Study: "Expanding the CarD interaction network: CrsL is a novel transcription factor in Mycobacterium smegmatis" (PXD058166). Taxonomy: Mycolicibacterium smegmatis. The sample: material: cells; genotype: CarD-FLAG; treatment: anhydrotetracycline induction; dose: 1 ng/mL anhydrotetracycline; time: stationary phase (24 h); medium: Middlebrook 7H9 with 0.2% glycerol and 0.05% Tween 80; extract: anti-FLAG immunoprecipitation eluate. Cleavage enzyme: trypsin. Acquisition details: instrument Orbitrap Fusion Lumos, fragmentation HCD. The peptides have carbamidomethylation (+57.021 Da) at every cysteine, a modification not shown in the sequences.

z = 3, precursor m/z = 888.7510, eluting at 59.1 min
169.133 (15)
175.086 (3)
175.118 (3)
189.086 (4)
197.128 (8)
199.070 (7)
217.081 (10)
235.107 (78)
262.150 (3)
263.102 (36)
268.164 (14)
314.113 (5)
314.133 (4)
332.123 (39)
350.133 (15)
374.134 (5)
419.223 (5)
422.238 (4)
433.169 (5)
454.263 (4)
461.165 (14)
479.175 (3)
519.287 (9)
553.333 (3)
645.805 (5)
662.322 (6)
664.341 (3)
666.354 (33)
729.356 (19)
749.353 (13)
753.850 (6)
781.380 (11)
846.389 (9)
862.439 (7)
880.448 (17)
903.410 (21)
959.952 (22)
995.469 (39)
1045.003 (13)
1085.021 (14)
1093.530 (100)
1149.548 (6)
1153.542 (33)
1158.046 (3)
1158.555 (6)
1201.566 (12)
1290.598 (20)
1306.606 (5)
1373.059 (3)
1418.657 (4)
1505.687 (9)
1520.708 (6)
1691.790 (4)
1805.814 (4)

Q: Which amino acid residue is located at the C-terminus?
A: R, arginine.

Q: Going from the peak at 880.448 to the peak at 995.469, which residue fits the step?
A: They sit 115.021 apart, and that matches aspartate (D) (residue mass 115.027).

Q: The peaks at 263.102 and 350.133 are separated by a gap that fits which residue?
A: A gap of 87.031 fits serine (S), residue mass 87.032.

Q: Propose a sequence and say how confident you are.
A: DFSEPVALNWSQHGTDVDFGSLSR [99%]

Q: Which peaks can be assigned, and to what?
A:
169.133 → internal PV-28
175.118 → y1
189.086 → internal SE-28
197.128 → internal PV
199.070 → internal SE-18
217.081 → internal SE
235.107 → a2
262.150 → y2
263.102 → b2
268.164 → internal PVA
314.133 → internal SEP
332.123 → b3-18
350.133 → b3
461.165 → b4-18
479.175 → b4
519.287 → y5
645.805 → y12^2+
666.354 → y6
781.380 → y7
846.389 → y15^2+
862.439 → y8-18
880.448 → y8
903.410 → y16^2+
959.952 → y17^2+
995.469 → y9
1045.003 → y19^2+
1085.021 → y20-17^2+
1093.530 → y20^2+
1149.548 → y21-17^2+
1153.542 → y11
1158.046 → y21^2+
1158.555 → y21^2+ 13C
1201.566 → y22^2+
1290.598 → y12
1418.657 → y13
1505.687 → y14
1805.814 → y16

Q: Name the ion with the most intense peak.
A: The peak at m/z 1093.530 is assigned to y20^2+, which represents the last 20 residues (PVALNWSQHGTDVDFGSLSR), charge 2+.

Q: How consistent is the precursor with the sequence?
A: Calculation gives m/z 888.7490, hence an error of +2.2 ppm.